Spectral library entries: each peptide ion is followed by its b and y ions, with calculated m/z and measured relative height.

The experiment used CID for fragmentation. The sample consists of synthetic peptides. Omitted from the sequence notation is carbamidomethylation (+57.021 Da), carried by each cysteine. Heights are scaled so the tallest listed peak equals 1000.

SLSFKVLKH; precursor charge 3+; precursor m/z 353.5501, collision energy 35
156.077 | 75 [y1]
199.132 | 3 [y3²⁺]
201.123 | 102 [b2]
248.666 | 11 [y4²⁺]
282.163 | 6 [b5²⁺]
284.172 | 4 [y2]
288.155 | 5 [b3]
312.713 | 7 [y5²⁺]
331.697 | 9 [b6²⁺]
386.247 | 21 [y6²⁺]
388.239 | 1 [b7²⁺]
397.256 | 9 [y3]
429.763 | 1000 [y7²⁺]
435.224 | 1 [b4]
452.287 | 4 [b8²⁺]
486.305 | 30 [y8²⁺]
496.324 | 7 [y4]
563.319 | 3 [b5]
624.419 | 5 [y5]
662.387 | 1 [b6]
775.471 | 1 [b7]

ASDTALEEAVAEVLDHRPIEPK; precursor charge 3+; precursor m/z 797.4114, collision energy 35
244.166 | 22 [y2]
274.103 | 10 [b3]
292.176 | 1 [y5²⁺]
370.227 | 2 [y6²⁺]
373.208 | 2 [y3]
375.151 | 39 [b4]
438.756 | 55 [y7²⁺]
446.188 | 63 [b5]
486.292 | 3 [y4]
496.270 | 22 [y8²⁺]
552.812 | 11 [y9²⁺]
559.272 | 46 [b6]
583.345 | 18 [y5]
602.346 | 15 [y10²⁺]
666.867 | 50 [y11²⁺]
688.315 | 32 [b7]
702.386 | 88 [y12²⁺]
739.446 | 100 [y6]
751.920 | 116 [y13²⁺]
787.438 | 120 [y14²⁺]
817.357 | 15 [b8]
826.394 | 1 [b16²⁺]
851.960 | 304 [y15²⁺]
876.505 | 76 [y7]
888.395 | 19 [b9]
904.445 | 6 [b17²⁺]
952.971 | 2 [b18²⁺]
973.023 | 1000 [y17²⁺]
987.463 | 18 [b10]
991.532 | 3 [y8]
1009.513 | 129 [b19²⁺]
1058.500 | 9 [b11]
1059.066 | 226 [y19²⁺]
1104.616 | 1 [y9]
1122.561 | 8 [b21²⁺]
1160.095 | 37 [y21²⁺]
1187.543 | 4 [b12]
1203.684 | 3 [y10]
1286.611 | 4 [b13]
1332.727 | 1 [y11]
1399.695 | 3 [b14]
1403.764 | 1 [y12]
1514.722 | 3 [b15]
1573.870 | 1 [y14]
1651.781 | 1 [b16]

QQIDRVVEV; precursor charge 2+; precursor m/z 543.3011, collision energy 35
247.129 | 372 [y2]
257.124 | 93 [b2]
301.187 | 21 [y5²⁺]
321.172 | 5 [b5²⁺]
346.197 | 150 [y3]
370.208 | 73 [b3]
415.243 | 171 [y7²⁺]
420.240 | 63 [b7²⁺]
445.266 | 50 [y4]
479.272 | 105 [y8²⁺]
484.762 | 1000 [b8²⁺]
485.235 | 287 [b4]
601.367 | 112 [y5]
641.337 | 17 [b5]
716.394 | 236 [y6]
740.405 | 102 [b6]
829.478 | 221 [y7]
839.473 | 511 [b7]
968.516 | 40 [b8]

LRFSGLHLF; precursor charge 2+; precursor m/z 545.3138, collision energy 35
166.086 | 71 [y1]
265.160 | 4 [y4²⁺]
270.192 | 21 [b2]
279.170 | 111 [y2]
281.161 | 6 [b5²⁺]
337.187 | 6 [y6²⁺]
406.232 | 1000 [b7²⁺]
416.229 | 70 [y3]
417.261 | 28 [b3]
462.774 | 862 [b8²⁺]
504.293 | 42 [b4]
529.313 | 68 [y4]
561.314 | 21 [b5]
586.335 | 17 [y5]
673.367 | 31 [y6]
674.398 | 151 [b6]
811.457 | 239 [b7]
820.435 | 44 [y7]
924.541 | 83 [b8]
976.536 | 3 [y8]

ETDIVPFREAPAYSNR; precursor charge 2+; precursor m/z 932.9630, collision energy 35
289.162 | 2 [y2]
346.124 | 9 [b3]
376.194 | 7 [y3]
454.217 | 2 [y8²⁺]
459.209 | 15 [b4]
479.753 | 1 [b8²⁺]
532.268 | 8 [y9²⁺]
539.257 | 9 [y4]
544.275 | 4 [b9²⁺]
558.277 | 11 [b5]
605.802 | 4 [y10²⁺]
610.294 | 6 [y5]
628.320 | 4 [b11²⁺]
654.328 | 78 [y11²⁺]
655.330 | 9 [b6]
663.838 | 3 [b12²⁺]
703.862 | 53 [y12²⁺]
707.347 | 56 [y6]
745.370 | 13 [b13²⁺]
760.404 | 1000 [y13²⁺]
778.384 | 98 [y7]
802.398 | 11 [b7]
817.918 | 59 [y14²⁺]
868.442 | 305 [y15²⁺]
907.427 | 52 [y8]
958.499 | 20 [b8]
1063.528 | 3 [y9]
1087.542 | 60 [b9]
1158.579 | 66 [b10]
1210.596 | 2 [y10]
1255.632 | 6 [b11]
1307.649 | 14 [y11]
1326.669 | 14 [b12]
1406.718 | 2 [y12]
1489.732 | 22 [b13]
1519.802 | 1 [y13]
1576.764 | 9 [b14]
1690.807 | 33 [b15]

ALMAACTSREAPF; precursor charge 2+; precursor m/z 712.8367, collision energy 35
263.139 | 395 [y2]
316.169 | 7 [b3]
334.176 | 16 [y3]
387.206 | 15 [b4]
404.203 | 2 [y7²⁺]
458.243 | 14 [b5]
463.219 | 14 [y4]
484.219 | 7 [y8²⁺]
519.737 | 10 [y9²⁺]
546.252 | 65 [b10²⁺]
555.256 | 11 [y10²⁺]
581.771 | 177 [b11²⁺]
618.274 | 42 [b6]
619.320 | 42 [y5]
620.776 | 85 [y11²⁺]
630.297 | 106 [b12²⁺]
677.318 | 27 [y12²⁺]
706.352 | 19 [y6]
719.321 | 2 [b7]
806.354 | 12 [b8]
807.400 | 33 [y7]
962.455 | 64 [b9]
967.430 | 32 [y8]
1038.467 | 24 [y9]
1091.497 | 43 [b10]
1109.504 | 17 [y10]
1162.534 | 1000 [b11]
1240.545 | 2 [y11]
1259.587 | 1 [b12]

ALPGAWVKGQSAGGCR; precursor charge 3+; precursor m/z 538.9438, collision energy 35
168.078 | 1 [y2²⁺]
175.119 | 11 [y1]
185.128 | 63 [b2]
196.589 | 1 [y3²⁺]
225.100 | 5 [y4²⁺]
260.618 | 17 [y5²⁺]
282.181 | 14 [b3]
304.134 | 32 [y6²⁺]
335.150 | 3 [y2]
339.203 | 26 [b4]
368.164 | 9 [y7²⁺]
392.171 | 29 [y3]
410.240 | 65 [b5]
412.245 | 17 [b8²⁺]
449.193 | 102 [y4]
460.722 | 60 [y9²⁺]
510.256 | 111 [y10²⁺]
520.230 | 154 [y5]
548.301 | 22 [b11²⁺]
583.819 | 49 [b12²⁺]
596.319 | 32 [b6]
603.296 | 150 [y11²⁺]
607.262 | 40 [y6]
612.330 | 39 [b13²⁺]
667.325 | 37 [y13²⁺]
695.388 | 64 [b7]
715.852 | 1000 [y14²⁺]
735.320 | 18 [y7]
772.394 | 5 [y15²⁺]
792.342 | 21 [y8]
823.482 | 7 [b8]
880.504 | 3 [b9]
920.437 | 1 [y9]
1008.562 | 9 [b10]
1095.595 | 2 [b11]
1166.632 | 1 [b12]

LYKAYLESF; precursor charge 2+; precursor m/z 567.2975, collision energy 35
166.086 | 156 [y1]
253.118 | 691 [y2]
277.155 | 198 [b2]
320.179 | 3 [b5²⁺]
376.721 | 7 [b6²⁺]
382.161 | 141 [y3]
405.250 | 100 [b3]
429.224 | 6 [y7²⁺]
441.242 | 44 [b7²⁺]
476.287 | 255 [b4]
484.758 | 212 [b8²⁺]
495.245 | 314 [y4]
510.755 | 23 [y8²⁺]
639.350 | 506 [b5]
658.308 | 149 [y5]
729.345 | 185 [y6]
752.434 | 498 [b6]
857.440 | 683 [y7]
881.477 | 1000 [b7]
968.509 | 378 [b8]
1020.504 | 68 [y8]

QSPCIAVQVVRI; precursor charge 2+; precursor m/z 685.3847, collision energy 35
216.098 | 31 [b2]
288.203 | 221 [y2]
313.151 | 8 [b3]
357.237 | 2 [y6²⁺]
387.271 | 117 [y3]
473.181 | 5 [b4]
486.340 | 147 [y4]
529.313 | 11 [y9²⁺]
577.839 | 1000 [y10²⁺]
586.265 | 46 [b5]
614.398 | 324 [y5]
619.837 | 180 [b11²⁺]
621.355 | 43 [y11²⁺]
657.302 | 92 [b6]
713.467 | 177 [y6]
756.371 | 60 [b7]
784.504 | 293 [y7]
884.429 | 31 [b8]
897.588 | 58 [y8]
983.498 | 41 [b9]
1057.619 | 15 [y9]
1082.566 | 107 [b10]
1154.671 | 207 [y10]
1238.667 | 3 [b11]
1241.703 | 8 [y11]

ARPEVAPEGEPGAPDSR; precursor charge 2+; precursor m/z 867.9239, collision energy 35
262.151 | 285 [y2]
325.198 | 5 [b3]
377.178 | 4 [y3]
454.235 | 71 [b9²⁺]
454.241 | 71 [b4]
474.231 | 31 [y4]
545.268 | 13 [y5]
553.309 | 37 [b5]
556.254 | 2 [y11²⁺]
567.283 | 4 [b11²⁺]
591.773 | 6 [y12²⁺]
602.289 | 8 [y6]
624.346 | 78 [b6]
631.312 | 1 [b13²⁺]
641.307 | 2 [y13²⁺]
699.342 | 705 [y7]
705.828 | 3 [y14²⁺]
721.399 | 17 [b7]
737.352 | 4 [b15²⁺]
754.355 | 27 [y15²⁺]
828.385 | 9 [y8]
832.405 | 14 [y16²⁺]
850.442 | 346 [b8]
885.406 | 235 [y9]
907.463 | 48 [b9]
1014.449 | 11 [y10]
1036.506 | 670 [b10]
1111.501 | 211 [y11]
1133.559 | 6 [b11]
1182.539 | 100 [y12]
1190.580 | 27 [b12]
1261.617 | 128 [b13]
1281.607 | 96 [y13]
1358.670 | 4 [b14]
1410.650 | 6 [y14]
1473.697 | 1000 [b15]
1507.702 | 228 [y15]
1560.729 | 17 [b16]

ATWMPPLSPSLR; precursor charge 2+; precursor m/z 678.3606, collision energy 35
288.203 | 8 [y2]
359.171 | 177 [b3]
375.235 | 8 [y3]
385.232 | 8 [y7²⁺]
433.758 | 247 [y8²⁺]
472.288 | 122 [y4]
490.212 | 230 [b4]
499.279 | 27 [y9²⁺]
559.320 | 78 [y5]
587.265 | 41 [b5]
592.318 | 162 [y10²⁺]
672.404 | 10 [y6]
769.457 | 57 [y7]
797.401 | 53 [b7]
866.509 | 1000 [y8]
884.433 | 76 [b8]
981.486 | 5 [b9]
997.550 | 73 [y9]
1068.518 | 3 [b10]
1181.602 | 27 [b11]
1183.629 | 18 [y10]

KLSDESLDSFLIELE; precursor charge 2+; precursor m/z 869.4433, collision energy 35
261.145 | 94 [y2]
329.218 | 13 [b3]
387.206 | 2 [b7²⁺]
390.187 | 156 [y3]
444.245 | 32 [b4]
488.235 | 3 [b9²⁺]
503.271 | 104 [y4]
573.288 | 80 [b5]
616.355 | 115 [y5]
618.311 | 95 [b11²⁺]
660.320 | 71 [b6]
674.853 | 216 [b12²⁺]
739.375 | 834 [b13²⁺]
763.424 | 59 [y6]
773.404 | 243 [b7]
795.917 | 1000 [b14²⁺]
850.456 | 61 [y7]
888.431 | 148 [b8]
965.483 | 43 [y8]
975.463 | 114 [b9]
1078.567 | 25 [y9]
1122.531 | 243 [b10]
1165.599 | 28 [y10]
1235.615 | 362 [b11]
1294.641 | 13 [y11]
1348.699 | 721 [b12]
1409.668 | 9 [y12]
1477.742 | 336 [b13]
1496.700 | 10 [y13]
1590.826 | 11 [b14]
1609.784 | 2 [y14]